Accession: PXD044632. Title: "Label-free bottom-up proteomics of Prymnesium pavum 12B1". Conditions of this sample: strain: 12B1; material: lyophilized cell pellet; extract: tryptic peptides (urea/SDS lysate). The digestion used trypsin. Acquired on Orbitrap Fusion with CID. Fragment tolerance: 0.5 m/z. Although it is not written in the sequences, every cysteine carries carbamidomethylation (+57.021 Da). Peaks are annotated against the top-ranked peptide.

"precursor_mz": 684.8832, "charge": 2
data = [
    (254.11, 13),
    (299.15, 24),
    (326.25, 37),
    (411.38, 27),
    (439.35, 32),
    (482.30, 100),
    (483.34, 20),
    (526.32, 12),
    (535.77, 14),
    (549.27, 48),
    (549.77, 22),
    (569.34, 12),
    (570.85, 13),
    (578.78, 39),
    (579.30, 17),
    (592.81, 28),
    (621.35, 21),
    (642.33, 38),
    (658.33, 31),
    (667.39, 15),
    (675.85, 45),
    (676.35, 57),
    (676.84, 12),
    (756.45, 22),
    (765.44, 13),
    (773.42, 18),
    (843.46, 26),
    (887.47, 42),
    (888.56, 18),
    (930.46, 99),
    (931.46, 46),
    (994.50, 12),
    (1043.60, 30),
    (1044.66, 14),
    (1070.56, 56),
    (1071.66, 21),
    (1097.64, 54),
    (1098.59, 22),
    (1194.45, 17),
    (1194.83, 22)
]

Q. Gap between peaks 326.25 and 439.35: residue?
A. Spacing 113.10 -> leucine or isoleucine (L/I), residue mass 113.08.

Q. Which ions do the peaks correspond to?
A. b3 = 326.25, a4 = 411.38, b4 = 439.35, y4 = 482.30, y4 isotope = 483.34, b5 = 526.32, y10(2+) = 578.78, y5 = 642.33, p-H2O(2+) = 676.35, y6 = 756.45, y7 = 843.46, b8 = 887.47, b8 isotope = 888.56, y8 = 930.46, y8 isotope = 931.46, y9 = 1043.60, y9 isotope = 1044.66

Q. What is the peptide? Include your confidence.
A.
1. LVLISSNCPPLR	firm, 99%

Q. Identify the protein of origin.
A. Ribosomal protein eL8/eL30/eS12/Gadd45 domain-containing protein (AB1Y20_007858, A0AB34IT12), residues 50 to 61.

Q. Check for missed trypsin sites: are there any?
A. No missed sites.